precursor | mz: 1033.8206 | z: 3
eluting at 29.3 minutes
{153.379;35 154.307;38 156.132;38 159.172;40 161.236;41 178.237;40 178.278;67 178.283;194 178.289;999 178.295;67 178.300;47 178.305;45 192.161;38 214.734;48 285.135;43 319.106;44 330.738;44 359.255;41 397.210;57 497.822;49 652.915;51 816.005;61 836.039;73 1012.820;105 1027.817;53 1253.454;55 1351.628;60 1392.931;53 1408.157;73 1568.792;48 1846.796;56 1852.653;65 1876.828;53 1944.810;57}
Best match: FHNGNLPLHENGM[Oxidation]QIHAYNGDEVVYSK
Conf.: 0.60
Not ruled out: nothing close
Measured neutral mass: 3098.440 Da
Interpreted peaks:
mz,ion
397.210,y3 +YSK
1408.157,y25^2+
285.135,b2 +FH
1027.817,p-H2O^3+

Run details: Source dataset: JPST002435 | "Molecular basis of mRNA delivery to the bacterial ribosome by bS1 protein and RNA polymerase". Sample from Escherichia coli. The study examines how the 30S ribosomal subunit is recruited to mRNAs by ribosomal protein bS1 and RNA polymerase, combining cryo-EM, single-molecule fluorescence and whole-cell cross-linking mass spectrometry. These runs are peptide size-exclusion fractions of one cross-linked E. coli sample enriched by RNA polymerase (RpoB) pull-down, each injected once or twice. The sample: fraction: peptide SEC fraction 7. The digest was prepared with trypsin. Spectra were recorded on Orbitrap Fusion Lumos using HCD fragmentation.